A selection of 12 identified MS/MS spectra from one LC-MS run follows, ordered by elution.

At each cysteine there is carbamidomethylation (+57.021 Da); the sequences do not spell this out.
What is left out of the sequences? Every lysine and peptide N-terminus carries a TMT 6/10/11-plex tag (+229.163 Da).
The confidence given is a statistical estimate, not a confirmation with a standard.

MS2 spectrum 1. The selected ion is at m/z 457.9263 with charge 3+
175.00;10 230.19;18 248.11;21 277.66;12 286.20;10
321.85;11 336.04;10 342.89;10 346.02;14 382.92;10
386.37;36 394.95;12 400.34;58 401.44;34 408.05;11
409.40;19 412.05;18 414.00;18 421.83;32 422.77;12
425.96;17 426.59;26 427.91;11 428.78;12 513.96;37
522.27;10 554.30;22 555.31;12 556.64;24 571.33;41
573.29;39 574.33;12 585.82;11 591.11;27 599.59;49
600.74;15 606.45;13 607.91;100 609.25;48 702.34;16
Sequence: GRQVEINNGR
Estimated probability: 99%
Error: -0.8 ppm
Share of listed intensity explained: 35%
What each peak is: 400.34 b(5)(2+), 599.59 b(9)(2+), 571.33 b(3), 573.29 y(5), 513.96 b(7)(2+), 554.30 b(3)-NH3, 702.34 y(6), 346.02 y(3), 574.33 y(5) M+1, 286.20 b(3)(2+), 175.00 y(1), 336.04 b(4)(2+)

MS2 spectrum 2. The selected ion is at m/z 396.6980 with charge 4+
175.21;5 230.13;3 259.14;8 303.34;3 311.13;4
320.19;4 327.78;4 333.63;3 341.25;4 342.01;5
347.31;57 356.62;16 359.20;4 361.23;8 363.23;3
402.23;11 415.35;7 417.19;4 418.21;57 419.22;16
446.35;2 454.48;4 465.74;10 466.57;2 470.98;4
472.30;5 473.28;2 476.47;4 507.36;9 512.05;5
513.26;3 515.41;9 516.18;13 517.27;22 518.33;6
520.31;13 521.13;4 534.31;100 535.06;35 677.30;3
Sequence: GDCDRPHVGWR
Estimated probability: 99%
Error: +0.2 ppm
Share of listed intensity explained: 57%
What each peak is: 534.31 a(3) or b(7)(2+), 418.21 y(3), 517.27 y(4), 356.62 b(7)(3+), 419.22 y(3) M+1, 402.23 b(2), 465.74 b(6)(2+), 259.14 y(4)(2+) or a(1), 361.23 y(2), 518.33 y(4) M+1, 175.21 y(1), 327.78 y(5)(2+), 454.48 y(7)(2+), 417.19 b(5)(2+), 677.30 b(4)

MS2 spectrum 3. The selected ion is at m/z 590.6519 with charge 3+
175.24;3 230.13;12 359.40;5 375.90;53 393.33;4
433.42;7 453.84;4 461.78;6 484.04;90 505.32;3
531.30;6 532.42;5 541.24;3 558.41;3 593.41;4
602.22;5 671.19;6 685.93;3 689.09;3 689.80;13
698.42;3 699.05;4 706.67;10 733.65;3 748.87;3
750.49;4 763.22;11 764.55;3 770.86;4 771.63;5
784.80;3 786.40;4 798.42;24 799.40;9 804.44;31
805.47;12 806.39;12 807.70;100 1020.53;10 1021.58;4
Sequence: EATASDTDKFAR
Estimated probability: 99%
Error: -1.3 ppm
Share of listed intensity explained: 62%
What each peak is: 484.04 y(6)(2+), 375.90 y(4)(2+), 804.44 b(6), 798.42 b(11)(2+), 689.80 b(9)(2+), 805.47 b(6) M+1, 763.22 b(10)(2+), 706.67 y(11)(2+), 1020.53 b(8), 433.42 y(5)(2+), 671.19 y(10)(2+), 531.30 b(3), 359.40 b(1), 602.22 b(4), 1021.58 b(8) M+1, 786.40 b(6)-H2O, 750.49 y(4), 393.33 y(3), 541.24 y(7)(2+), 175.24 y(1)

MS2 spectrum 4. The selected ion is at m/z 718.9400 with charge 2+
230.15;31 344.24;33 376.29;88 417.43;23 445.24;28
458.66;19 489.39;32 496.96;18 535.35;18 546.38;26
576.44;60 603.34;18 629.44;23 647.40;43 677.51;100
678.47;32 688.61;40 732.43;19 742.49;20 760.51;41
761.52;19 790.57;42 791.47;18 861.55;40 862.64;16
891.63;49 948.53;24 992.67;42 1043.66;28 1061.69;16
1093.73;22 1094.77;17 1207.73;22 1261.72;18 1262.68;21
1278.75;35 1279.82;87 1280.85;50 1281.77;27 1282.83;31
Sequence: NTTTITSIK
Estimated probability: 99%
Error: +0.2 ppm
Share of listed intensity explained: 67%
What each peak is: 677.51 y(4), 376.29 y(1), 576.44 y(3), 891.63 y(6), 647.40 b(4), 790.57 y(5), 992.67 y(7), 760.51 b(5), 861.55 b(6), 344.24 b(1), 489.39 y(2), 678.47 y(4) M+1, 1043.66 b(8)-H2O, 445.24 b(2), 546.38 b(3), 948.53 b(7), 417.43 a(2), 629.44 b(4)-H2O, 1093.73 y(8), 742.49 b(5)-H2O, 761.52 b(5) M+1, 791.47 y(5) M+1, 496.96 y(7)(2+), 1094.77 y(8) M+1, 862.64 b(6) M+1, 1061.69 b(8)

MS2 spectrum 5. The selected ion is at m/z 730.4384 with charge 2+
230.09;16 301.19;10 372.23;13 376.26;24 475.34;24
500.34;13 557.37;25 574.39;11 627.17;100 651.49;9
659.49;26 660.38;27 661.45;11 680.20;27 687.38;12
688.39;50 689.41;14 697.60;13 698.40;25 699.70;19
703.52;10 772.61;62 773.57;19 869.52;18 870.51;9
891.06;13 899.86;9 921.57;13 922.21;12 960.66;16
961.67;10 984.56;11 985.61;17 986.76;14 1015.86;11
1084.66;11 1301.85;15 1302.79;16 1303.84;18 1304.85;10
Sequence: AAQGMPTVVK
Estimated probability: 99%
Error: -0.8 ppm
Share of listed intensity explained: 48%
What each peak is: 772.61 y(5), 688.39 b(5), 660.38 a(5), 557.37 b(4), 475.34 y(2), 376.26 y(1), 773.57 y(5) M+1, 869.52 b(7)-NH3, 985.61 b(8), 960.66 y(7), 689.41 b(5) M+1, 500.34 b(3), 372.23 b(2), 574.39 y(3), 1084.66 b(9), 301.19 b(1), 961.67 y(7) M+1, 870.51 b(7)-NH3 M+1

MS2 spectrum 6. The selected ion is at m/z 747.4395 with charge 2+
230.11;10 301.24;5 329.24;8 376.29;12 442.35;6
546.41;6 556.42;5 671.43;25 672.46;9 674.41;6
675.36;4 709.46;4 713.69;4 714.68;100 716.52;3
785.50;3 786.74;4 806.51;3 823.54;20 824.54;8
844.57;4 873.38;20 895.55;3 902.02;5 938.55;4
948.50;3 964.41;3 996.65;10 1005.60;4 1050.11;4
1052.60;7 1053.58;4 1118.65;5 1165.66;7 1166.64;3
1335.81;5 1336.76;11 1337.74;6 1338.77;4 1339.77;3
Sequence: VINDNYGIK
Estimated probability: 99%
Error: -0.7 ppm
Share of listed intensity explained: 42%
What each peak is: 671.43 b(4), 823.54 y(5), 376.29 y(1), 672.46 b(4) M+1, 824.54 y(5) M+1, 329.24 b(1), 1052.60 y(7), 1165.66 y(8), 442.35 b(2), 546.41 y(3), 1118.65 b(8), 556.42 b(3), 301.24 a(1), 709.46 y(4), 938.55 y(6), 1005.60 b(7), 1053.58 y(7) M+1, 948.50 b(6), 806.51 y(5)-NH3, 1166.64 y(8) M+1, 785.50 b(5)

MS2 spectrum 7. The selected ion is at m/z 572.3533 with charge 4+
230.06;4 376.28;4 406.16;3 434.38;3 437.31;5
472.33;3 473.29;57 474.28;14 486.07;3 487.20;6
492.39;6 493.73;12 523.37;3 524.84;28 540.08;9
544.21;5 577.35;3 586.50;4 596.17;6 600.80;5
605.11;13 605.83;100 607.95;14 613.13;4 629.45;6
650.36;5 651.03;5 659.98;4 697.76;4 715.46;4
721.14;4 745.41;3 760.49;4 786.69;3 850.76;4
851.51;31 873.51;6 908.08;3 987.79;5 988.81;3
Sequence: IVDSTGALDLKEIPK
Estimated probability: 99%
Error: +1.1 ppm
Share of listed intensity explained: 32%
What each peak is: 473.29 y(2), 607.95 b(10)(2+), 474.28 y(2) M+1, 493.73 b(8)(2+), 873.51 b(7), 437.31 b(7)(2+), 651.03 y(7)(2+), 586.50 y(3), 715.46 y(4), 376.28 y(1), 745.41 b(5), 786.69 b(11)(2+)

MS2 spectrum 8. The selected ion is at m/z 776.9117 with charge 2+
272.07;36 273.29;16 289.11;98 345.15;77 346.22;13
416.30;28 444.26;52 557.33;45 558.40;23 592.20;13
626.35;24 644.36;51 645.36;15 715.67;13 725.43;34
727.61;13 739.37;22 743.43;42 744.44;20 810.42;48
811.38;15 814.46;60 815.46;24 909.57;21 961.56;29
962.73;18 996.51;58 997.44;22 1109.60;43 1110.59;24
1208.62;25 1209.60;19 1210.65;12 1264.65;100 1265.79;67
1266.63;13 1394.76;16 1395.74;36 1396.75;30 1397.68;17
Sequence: DVLSVAFSTDNR
Estimated probability: 99%
Error: -0.5 ppm
Share of listed intensity explained: 85%
What each peak is: 1264.65 b(10), 289.11 y(2), 345.15 b(1), 1265.79 b(10) M+1, 814.46 b(6), 996.51 y(9), 444.26 b(2), 644.36 b(4), 810.42 y(7), 557.33 b(3), 1109.60 y(10), 743.43 b(5), 272.07 y(2)-NH3, 725.43 b(5)-H2O, 961.56 b(7), 416.30 a(2), 1208.62 y(11), 815.46 b(6) M+1, 626.35 b(4)-H2O, 1110.59 y(10) M+1, 997.44 y(9) M+1, 739.37 y(6), 909.57 y(8), 744.44 b(5) M+1, 1209.60 y(11) M+1, 962.73 b(7) M+1, 811.38 y(7) M+1, 645.36 b(4) M+1, 592.20 y(5)

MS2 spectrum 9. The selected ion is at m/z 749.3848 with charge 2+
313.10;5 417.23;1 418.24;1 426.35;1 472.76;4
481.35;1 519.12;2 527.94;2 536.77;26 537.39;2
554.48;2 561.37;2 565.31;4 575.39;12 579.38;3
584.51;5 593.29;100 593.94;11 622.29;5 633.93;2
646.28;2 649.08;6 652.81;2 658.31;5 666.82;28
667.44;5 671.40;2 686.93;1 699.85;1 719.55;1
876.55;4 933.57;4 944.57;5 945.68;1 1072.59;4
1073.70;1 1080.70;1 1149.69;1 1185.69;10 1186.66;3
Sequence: STM[+15.9949]GPPQQIFF
Estimated probability: 90%
Error: +0.9 ppm
Share of listed intensity explained: 17%
What each peak is: 1185.69 b(9), 622.29 b(4), 313.10 y(2), 944.57 b(7), 1072.59 b(8), 565.31 b(3), 876.55 y(7), 933.57 y(8), 1186.66 b(9) M+1, 1073.70 b(8) M+1, 945.68 b(7) M+1, 426.35 y(3)

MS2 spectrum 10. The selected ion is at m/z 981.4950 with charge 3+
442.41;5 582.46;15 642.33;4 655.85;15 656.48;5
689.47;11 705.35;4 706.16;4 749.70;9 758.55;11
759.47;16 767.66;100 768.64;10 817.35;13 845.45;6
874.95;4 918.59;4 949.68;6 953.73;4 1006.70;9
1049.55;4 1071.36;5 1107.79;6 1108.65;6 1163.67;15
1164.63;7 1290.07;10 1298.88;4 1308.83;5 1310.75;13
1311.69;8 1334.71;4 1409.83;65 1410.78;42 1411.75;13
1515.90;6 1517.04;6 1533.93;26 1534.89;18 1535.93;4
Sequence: LVSM[+15.9949]DEEGGFVPQNSTGFIQTLATR
Estimated probability: 90%
Error: -2.1 ppm
Share of listed intensity explained: 80%
What each peak is: 767.66 y(14)(2+), 1409.83 b(11), 1410.78 b(11) M+1, 1533.93 y(14), 1534.89 y(14) M+1, 1163.67 b(9), 582.46 b(9)(2+), 655.85 b(10)(2+), 817.35 y(15)(2+), 1310.75 b(10), 758.55 y(14)-H2O(2+), 689.47 y(6), 1006.70 y(9), 1311.69 b(10) M+1, 1164.63 b(9) M+1, 1107.79 y(10), 1515.90 y(14)-H2O, 1517.04 y(14)-H2O M+1, 949.68 y(8), 1308.83 y(12), 1071.36 b(18)(2+), 874.95 b(14)(2+), 1049.55 b(7), 918.59 b(15)(2+), 1298.88 b(22)(2+)

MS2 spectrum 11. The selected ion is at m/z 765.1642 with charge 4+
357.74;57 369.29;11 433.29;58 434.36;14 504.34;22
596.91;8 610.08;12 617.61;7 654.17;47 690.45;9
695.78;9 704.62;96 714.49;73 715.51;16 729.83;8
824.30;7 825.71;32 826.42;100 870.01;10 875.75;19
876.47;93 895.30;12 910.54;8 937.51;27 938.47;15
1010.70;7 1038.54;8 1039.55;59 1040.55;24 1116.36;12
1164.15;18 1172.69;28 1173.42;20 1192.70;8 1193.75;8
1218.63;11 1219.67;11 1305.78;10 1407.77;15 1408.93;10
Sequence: LPYSGYEPGLTPPEQWDAIPLAGK
Estimated probability: 90%
Error: +0.4 ppm
Share of listed intensity explained: 70%
What each peak is: 826.42 y(13)(2+), 704.62 b(11)(2+), 876.47 y(14)(2+), 714.49 y(5), 1039.55 b(7), 433.29 y(2), 357.74 y(5)(2+), 1172.69 b(19)(2+), 1040.55 b(7) M+1, 504.34 y(3), 715.51 y(5) M+1, 1407.77 b(11), 434.36 y(2) M+1, 1116.36 b(18)(2+), 1408.93 b(11) M+1, 690.45 b(4), 1193.75 b(9), 910.54 b(6), 617.61 y(4)

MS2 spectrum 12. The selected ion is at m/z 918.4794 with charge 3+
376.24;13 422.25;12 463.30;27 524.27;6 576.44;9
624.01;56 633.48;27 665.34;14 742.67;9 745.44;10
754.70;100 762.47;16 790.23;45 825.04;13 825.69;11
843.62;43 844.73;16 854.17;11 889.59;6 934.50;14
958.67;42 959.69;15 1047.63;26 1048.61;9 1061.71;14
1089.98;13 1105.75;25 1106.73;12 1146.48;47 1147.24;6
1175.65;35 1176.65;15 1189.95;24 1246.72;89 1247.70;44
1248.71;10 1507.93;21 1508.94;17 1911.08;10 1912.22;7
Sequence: ADASGMDGIQAPTGFFDPLGLSK
Estimated probability: 99%
Error: +0.6 ppm
Share of listed intensity explained: 93%
What each peak is: 754.70 y(12)(2+), 1246.72 b(11), 624.01 b(11)(2+), 1146.48 b(21)(2+), 790.23 y(13)(2+), 1247.70 b(11) M+1, 843.62 y(6), 958.67 y(7), 1175.65 b(10), 633.48 y(4), 463.30 y(2), 1047.63 b(9), 1105.75 y(8), 1189.95 b(22)(2+), 1507.93 y(12), 1508.94 y(12) M+1, 762.47 b(6), 844.73 y(6) M+1, 1176.65 b(10) M+1, 959.69 y(7) M+1, 934.50 b(8), 825.04 b(15)(2+), 376.24 y(1), 422.25 y(6)(2+), 1106.73 y(8) M+1, 854.17 y(14)(2+), 1911.08 b(17), 745.44 b(6)-NH3 or y(12)-H2O(2+), 742.67 b(14)-H2O(2+), 1048.61 b(9) M+1, 576.44 y(3), 1912.22 b(17) M+1, 889.59 b(16)-H2O(2+), 524.27 b(9)(2+)

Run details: The sample under study is from Pelagomonas calceolata. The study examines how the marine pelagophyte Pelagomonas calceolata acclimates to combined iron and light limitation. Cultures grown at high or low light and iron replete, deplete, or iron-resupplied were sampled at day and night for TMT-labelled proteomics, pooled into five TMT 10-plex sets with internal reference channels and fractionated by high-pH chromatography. Sample details: strain: CCMP1756; material: cells; medium: Aquil synthetic seawater; mixed conditions: iron replete, deplete and resupply at high and low light, day and night, plus pooled reference; fraction: 3. The digestion used trypsin. Note that the data were acquired on LTQ Orbitrap Velos with CID fragmentation. Expect fragment mass errors of up to 0.5 m/z.